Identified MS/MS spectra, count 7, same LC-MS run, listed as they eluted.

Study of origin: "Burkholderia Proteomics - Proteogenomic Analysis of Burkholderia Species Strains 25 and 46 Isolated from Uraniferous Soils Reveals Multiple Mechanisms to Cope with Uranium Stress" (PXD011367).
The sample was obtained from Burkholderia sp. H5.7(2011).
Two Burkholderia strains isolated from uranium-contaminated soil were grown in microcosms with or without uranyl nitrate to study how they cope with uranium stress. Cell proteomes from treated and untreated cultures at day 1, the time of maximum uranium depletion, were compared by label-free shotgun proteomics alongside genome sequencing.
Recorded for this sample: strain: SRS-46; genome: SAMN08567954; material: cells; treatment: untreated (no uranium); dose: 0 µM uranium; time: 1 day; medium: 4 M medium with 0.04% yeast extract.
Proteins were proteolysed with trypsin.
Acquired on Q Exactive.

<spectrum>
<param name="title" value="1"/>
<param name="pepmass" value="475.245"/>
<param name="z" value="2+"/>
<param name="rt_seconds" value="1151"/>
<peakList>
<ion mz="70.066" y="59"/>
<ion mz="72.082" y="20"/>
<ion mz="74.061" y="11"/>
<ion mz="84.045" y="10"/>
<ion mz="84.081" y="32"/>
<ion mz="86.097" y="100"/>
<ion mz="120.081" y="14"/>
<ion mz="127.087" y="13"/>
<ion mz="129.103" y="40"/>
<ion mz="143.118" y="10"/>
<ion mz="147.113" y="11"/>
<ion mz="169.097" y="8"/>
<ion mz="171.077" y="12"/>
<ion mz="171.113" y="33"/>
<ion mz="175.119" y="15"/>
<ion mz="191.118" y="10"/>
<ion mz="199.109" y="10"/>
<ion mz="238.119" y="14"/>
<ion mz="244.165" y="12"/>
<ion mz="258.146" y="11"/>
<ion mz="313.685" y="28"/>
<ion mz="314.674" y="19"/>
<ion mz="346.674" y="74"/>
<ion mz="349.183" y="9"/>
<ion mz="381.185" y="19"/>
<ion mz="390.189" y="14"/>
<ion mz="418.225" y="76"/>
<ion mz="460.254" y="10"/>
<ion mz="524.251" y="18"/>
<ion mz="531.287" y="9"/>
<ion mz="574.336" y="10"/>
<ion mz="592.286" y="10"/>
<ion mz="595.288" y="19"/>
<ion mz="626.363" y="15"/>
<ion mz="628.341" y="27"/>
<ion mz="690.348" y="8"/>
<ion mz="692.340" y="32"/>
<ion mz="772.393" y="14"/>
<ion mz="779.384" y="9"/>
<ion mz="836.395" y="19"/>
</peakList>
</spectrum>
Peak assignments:
y1: 175.119
y4: 524.251
y5: 595.288
y6: 692.340
y6 2+: 346.674
y7 2+: 390.189
y8: 836.395
b2: 171.113
b3: 258.146
y4-CH4SO: 460.254
y5-CH4SO: 531.287
y6-CH4SO: 628.341
y6-CH4SO 2+: 314.674
y7-H2O 2+: 381.185
y8-CH4SO: 772.393
a2: 143.118
internal PA: 169.097
immonium P: 70.066
immonium T: 74.061
immonium L/I: 86.097
Sequence: LGSPAM[Oxidation]TTR - very high, 99%
Modified residues: oxidation on M6
Molecular formula: C38H68N12O14S
Explained intensity: 59%
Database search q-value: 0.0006

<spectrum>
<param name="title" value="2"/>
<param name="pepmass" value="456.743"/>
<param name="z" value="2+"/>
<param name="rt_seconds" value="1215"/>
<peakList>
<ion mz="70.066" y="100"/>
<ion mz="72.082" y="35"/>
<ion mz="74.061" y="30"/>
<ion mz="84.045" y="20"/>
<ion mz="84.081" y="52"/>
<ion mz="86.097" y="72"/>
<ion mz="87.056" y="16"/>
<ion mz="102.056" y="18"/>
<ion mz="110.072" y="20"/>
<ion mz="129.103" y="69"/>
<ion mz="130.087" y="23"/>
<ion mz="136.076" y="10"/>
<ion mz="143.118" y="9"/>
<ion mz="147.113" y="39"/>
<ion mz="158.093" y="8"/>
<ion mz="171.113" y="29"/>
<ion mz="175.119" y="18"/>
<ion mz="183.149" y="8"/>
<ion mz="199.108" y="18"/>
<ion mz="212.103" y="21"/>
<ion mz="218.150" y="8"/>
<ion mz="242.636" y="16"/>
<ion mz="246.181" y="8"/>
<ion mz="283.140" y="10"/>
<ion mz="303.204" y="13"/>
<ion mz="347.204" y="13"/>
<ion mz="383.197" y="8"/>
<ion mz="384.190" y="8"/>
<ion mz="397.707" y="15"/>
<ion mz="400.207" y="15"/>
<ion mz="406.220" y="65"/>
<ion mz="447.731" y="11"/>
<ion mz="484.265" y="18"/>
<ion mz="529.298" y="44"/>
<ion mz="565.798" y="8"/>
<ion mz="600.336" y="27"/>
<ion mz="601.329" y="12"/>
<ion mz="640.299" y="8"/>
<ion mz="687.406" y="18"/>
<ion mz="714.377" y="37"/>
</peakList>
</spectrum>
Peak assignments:
y1: 147.113
y2: 246.181
y3: 303.204
y5: 529.298
y6: 600.336
y7: 714.377
y8 2+: 406.220
b2: 199.108
b4: 384.190
y1-H2O: 129.103
y1-NH3: 130.087
y8-NH3 2+: 397.707
a1: 74.061
a2: 171.113
internal PN: 212.103
internal PNA: 283.140
immonium P: 70.066
immonium V: 72.082
immonium E-H2O: 84.045
immonium K-NH3: 84.081
immonium N: 87.056
immonium E: 102.056
Sequence: TPNAPEGVK - very high, 99%
Modified residues: none
Molecular formula: C39H65N11O14
Explained intensity: 71%
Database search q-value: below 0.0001

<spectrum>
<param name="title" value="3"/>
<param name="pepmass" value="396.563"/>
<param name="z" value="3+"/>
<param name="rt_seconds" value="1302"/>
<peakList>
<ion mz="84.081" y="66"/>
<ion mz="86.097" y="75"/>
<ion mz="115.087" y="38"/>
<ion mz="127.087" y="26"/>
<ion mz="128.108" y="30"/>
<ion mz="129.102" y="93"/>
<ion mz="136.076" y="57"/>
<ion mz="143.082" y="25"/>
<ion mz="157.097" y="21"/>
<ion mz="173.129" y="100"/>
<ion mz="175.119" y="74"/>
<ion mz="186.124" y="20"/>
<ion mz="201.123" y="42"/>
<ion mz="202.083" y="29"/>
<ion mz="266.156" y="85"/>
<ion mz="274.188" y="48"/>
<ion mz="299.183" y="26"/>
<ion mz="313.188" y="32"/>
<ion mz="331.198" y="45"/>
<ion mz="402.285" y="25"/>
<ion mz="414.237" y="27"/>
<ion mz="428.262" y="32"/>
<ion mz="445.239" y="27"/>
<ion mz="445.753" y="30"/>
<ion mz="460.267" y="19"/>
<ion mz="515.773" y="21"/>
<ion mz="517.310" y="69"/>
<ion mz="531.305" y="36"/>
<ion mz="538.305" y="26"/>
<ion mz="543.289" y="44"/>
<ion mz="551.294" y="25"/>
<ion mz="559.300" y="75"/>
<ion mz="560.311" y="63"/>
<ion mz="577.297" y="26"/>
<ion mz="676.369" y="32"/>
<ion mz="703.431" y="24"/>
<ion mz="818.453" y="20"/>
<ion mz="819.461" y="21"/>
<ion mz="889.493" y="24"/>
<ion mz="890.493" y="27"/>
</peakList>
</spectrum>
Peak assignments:
y1: 175.119
y5: 517.310
b2: 201.123
y4-H2O: 428.262
a2: 173.129
immonium K-NH3: 84.081
Sequence: VTVADGKATVAR - high, 90%
Modified residues: none
Molecular formula: C50H90N16O17
Explained intensity: 24%
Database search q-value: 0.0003

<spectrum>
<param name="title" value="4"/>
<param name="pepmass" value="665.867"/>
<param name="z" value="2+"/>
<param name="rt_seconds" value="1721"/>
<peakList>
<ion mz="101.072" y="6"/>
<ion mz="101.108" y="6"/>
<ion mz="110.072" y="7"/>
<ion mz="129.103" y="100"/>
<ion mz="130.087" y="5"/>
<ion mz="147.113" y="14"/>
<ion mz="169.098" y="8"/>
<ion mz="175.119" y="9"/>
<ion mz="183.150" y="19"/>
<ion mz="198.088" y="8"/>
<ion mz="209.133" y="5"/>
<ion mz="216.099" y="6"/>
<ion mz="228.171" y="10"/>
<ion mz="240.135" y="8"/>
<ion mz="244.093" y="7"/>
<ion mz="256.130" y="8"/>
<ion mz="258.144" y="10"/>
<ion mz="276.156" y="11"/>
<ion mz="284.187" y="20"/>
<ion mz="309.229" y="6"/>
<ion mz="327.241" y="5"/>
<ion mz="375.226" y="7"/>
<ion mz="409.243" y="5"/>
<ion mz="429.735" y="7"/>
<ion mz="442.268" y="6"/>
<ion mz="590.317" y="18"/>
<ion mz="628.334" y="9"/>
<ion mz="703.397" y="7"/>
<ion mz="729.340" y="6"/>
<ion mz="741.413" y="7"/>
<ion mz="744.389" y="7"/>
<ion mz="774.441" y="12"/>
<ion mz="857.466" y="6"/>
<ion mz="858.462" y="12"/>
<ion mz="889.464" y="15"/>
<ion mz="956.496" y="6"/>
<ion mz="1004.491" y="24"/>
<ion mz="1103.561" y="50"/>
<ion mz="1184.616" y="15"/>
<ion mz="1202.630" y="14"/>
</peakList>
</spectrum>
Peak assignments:
y1: 147.113
y2: 276.156
y3: 375.226
y5: 590.317
y6: 703.397
y7: 774.441
y8: 889.464
y9: 1004.491
y10: 1103.561
y11: 1202.630
b2: 228.171
b3: 327.241
b4: 442.268
b6: 628.334
b7: 741.413
b9: 956.496
b11: 1184.616
y1-H2O: 129.103
y1-NH3: 130.087
y2-H2O: 258.144
b3-H2O: 309.229
a1: 101.108
internal SQ-H2O: 198.088
internal SQ: 216.099
immonium Q: 101.072
Sequence: KVVDDAISQVEK - very high, 99%
Modified residues: none
Molecular formula: C57H99N15O21
Explained intensity: 74%
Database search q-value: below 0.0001

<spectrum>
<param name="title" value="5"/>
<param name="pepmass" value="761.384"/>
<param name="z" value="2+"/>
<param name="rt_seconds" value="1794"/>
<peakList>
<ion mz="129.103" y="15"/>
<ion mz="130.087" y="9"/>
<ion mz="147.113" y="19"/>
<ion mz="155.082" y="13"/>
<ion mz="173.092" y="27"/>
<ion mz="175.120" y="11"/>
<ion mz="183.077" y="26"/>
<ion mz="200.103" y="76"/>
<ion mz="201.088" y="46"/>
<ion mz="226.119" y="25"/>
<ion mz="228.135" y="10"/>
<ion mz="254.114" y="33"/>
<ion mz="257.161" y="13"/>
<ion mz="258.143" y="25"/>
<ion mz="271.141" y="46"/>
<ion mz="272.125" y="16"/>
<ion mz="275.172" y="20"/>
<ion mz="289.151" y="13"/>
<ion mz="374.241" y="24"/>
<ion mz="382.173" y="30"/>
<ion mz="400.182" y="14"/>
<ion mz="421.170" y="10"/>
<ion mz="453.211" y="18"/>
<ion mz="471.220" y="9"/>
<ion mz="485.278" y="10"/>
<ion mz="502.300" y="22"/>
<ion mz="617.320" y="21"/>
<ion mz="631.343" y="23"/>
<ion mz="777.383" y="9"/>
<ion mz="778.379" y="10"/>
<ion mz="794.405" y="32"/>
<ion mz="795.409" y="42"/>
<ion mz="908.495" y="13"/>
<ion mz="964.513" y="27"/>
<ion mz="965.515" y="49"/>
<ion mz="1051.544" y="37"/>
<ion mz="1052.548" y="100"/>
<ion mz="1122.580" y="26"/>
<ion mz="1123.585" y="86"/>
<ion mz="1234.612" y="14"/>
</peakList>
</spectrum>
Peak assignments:
y1: 147.113
y2: 275.172
y3: 374.241
y4: 502.300
y5: 631.343
y6: 794.405
y8: 964.513
y9: 1051.544
y10: 1122.580
b2: 200.103
b3: 271.141
b4: 400.182
b5: 471.220
y1-H2O: 129.103
y1-NH3: 130.087
y2-H2O: 257.161
y2-NH3: 258.143
y4-NH3: 485.278
y6-NH3: 777.383
b2-NH3: 183.077
b3-NH3: 254.114
b4-H2O: 382.173
b5-H2O: 453.211
internal AE-CO: 173.092
internal AE: 201.088
internal QV: 228.135
internal AAE: 272.125
internal YEQ: 421.170
Sequence: QAAEASGLYEQVQK - very high, 99%
Modified residues: none
Molecular formula: C65H104N18O24
Explained intensity: 63%
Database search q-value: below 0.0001

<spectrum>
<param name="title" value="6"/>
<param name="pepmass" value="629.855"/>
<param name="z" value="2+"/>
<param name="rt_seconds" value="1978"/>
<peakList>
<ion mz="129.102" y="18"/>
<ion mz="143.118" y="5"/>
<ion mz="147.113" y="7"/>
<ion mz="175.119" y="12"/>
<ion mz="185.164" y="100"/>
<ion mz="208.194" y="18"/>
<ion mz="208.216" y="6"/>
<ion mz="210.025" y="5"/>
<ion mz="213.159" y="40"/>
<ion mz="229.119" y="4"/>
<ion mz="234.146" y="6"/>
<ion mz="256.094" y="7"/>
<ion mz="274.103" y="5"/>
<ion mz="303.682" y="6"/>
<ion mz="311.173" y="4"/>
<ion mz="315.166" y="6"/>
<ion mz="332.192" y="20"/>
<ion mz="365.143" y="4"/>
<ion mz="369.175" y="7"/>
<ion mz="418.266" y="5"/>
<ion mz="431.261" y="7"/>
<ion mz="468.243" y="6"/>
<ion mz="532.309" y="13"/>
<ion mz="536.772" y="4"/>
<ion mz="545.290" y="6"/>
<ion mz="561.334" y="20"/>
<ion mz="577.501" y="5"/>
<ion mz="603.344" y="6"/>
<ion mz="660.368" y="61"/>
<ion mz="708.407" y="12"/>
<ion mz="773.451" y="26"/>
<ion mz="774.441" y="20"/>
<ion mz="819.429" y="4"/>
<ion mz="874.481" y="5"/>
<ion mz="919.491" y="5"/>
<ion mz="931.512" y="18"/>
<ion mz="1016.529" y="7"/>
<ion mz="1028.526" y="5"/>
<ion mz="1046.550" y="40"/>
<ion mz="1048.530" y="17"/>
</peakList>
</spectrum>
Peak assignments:
y1: 147.113
y3: 332.192
y4: 431.261
y5: 532.309
y6: 603.344
y7: 660.368
y8: 773.451
y10: 931.512
y11: 1046.550
b2: 213.159
y1-H2O: 129.102
y3-NH3: 315.166
y11-H2O: 1028.526
b5-H2O: 468.243
a2: 185.164
internal LD: 229.119
internal DGT-H2O: 256.094
internal DGT: 274.103
Sequence: VLDGTLGATVNAK - very high, 99%
Modified residues: none
Molecular formula: C54H95N15O19
Explained intensity: 68%
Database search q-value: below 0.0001

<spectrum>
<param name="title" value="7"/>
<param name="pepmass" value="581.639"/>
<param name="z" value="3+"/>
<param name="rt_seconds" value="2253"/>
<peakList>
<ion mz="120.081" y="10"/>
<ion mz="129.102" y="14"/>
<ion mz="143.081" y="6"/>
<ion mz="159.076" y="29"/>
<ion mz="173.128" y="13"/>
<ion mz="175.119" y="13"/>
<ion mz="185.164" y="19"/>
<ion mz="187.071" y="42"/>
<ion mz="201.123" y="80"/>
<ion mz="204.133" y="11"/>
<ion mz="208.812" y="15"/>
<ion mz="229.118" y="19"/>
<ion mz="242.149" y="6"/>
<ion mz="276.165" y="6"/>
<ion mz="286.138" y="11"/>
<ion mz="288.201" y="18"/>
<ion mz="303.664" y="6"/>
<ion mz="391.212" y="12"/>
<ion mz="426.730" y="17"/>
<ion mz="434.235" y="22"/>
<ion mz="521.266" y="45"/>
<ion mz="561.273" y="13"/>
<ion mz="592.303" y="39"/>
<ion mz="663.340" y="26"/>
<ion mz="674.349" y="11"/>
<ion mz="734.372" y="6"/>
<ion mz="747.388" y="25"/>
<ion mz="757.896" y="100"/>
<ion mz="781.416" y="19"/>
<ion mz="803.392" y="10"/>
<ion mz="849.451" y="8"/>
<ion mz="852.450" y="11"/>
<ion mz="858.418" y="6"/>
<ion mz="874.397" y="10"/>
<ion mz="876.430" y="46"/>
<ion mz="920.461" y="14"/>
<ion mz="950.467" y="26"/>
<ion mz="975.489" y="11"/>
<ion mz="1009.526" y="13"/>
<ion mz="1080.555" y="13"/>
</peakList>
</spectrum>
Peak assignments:
y1: 175.119
y2: 276.165
y4: 434.235
y5: 521.266
y6: 592.303
y7: 663.340
y8: 734.372
y15 2+: 757.896
b2: 229.118
b9: 1009.526
b10: 1080.555
a2: 201.123
internal AA: 143.081
internal AS: 159.076
internal GE: 187.071
internal LDG: 286.138
Sequence: DLPLRLDGEAAASGTTR - very high, 99%
Modified residues: none
Molecular formula: C72H123N23O27
Explained intensity: 57%
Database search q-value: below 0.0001